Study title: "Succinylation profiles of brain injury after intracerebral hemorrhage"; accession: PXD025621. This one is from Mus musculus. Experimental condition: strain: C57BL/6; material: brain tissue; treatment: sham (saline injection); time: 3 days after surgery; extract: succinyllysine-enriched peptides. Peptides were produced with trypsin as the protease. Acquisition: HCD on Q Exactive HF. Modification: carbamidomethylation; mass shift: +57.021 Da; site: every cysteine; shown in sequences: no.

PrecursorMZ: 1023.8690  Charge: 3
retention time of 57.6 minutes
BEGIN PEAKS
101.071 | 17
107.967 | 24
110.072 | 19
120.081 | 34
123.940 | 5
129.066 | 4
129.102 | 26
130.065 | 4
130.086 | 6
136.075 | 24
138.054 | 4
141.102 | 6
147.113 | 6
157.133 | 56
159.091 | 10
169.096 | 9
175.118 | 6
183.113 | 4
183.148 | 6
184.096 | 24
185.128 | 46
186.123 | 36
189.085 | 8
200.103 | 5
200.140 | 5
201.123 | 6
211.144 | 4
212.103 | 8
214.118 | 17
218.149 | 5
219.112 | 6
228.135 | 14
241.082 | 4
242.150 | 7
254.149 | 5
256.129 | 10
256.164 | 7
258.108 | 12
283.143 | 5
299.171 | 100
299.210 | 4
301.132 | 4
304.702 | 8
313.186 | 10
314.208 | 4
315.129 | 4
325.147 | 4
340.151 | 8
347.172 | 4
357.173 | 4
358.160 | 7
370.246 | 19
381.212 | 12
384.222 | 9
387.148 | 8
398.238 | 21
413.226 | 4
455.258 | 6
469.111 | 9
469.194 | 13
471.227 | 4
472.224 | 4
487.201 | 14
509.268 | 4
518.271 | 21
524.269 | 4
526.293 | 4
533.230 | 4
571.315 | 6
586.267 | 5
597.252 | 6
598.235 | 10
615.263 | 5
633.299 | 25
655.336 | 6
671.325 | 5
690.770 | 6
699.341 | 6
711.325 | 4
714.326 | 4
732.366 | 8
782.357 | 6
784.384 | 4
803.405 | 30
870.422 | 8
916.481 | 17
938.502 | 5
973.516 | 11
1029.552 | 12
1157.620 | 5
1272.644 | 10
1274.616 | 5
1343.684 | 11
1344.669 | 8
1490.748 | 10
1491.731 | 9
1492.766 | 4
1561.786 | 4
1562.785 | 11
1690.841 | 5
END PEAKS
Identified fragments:
147.113,y1 +K
218.149,y2 +A
381.212,y3 +Y
518.271,y4 +H
633.299,y5 +D
732.366,y6 +V
803.405,y7 +A
916.481,y8 +I
1157.620,y10 +QL
1272.644,y11 +D
1343.684,y12 +A
1490.748,y13 +F
1561.786,y14 +A
1029.552,y19++
185.128,b2 +AI
299.171,b3 +N
398.238,b4 +V
526.293,b5 +Q
655.336,b6 +E
784.384,b7 +E
129.102,y1-H2O
130.086,y1-NH3
200.140,y2-H2O
201.123,y2-NH3
509.268,b5-NH3
1562.785,b14-NH3
157.133,a2
186.123,NV-CO internal
200.103,QA internal
214.118,NV internal
219.112,AF internal
228.135,IN internal
242.150,LQ internal
256.164,IAA internal
258.108,QE internal
313.186,ALQ internal
315.129,ADQ internal
340.151,EK(+100.02)-H2O internal
347.172,QAF internal
357.173,VQE internal
358.160,EK(+100.02) internal
384.222,AALQ internal
387.148,QEE internal
455.258,INVQ internal
469.194,EEK(+100.02)-H2O internal
487.201,EEK(+100.02) internal
615.263,QEEK(+100.02) internal
101.071,Q immonium
110.072,H immonium
120.081,F immonium
136.075,Y immonium
Candidate: AINVQEEK(+100.02)IAALQAFADQLIAVDHYAK (0.99)
Chemical formula: C138H217N35O44 | Monoisotopic mass: 3068.5819 Da | Precursor mass error: +1.1 ppm | Intensity explained: 69% | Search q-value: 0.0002 | Source protein: Spectrin alpha chain, non-erythrocytic 1 (Sptan1, P16546) | Residues: 1493-1519 | Observed mass: 3068.585 Da | Residues the ladder does not order: A1-I2, I9-Q13, Q18-L19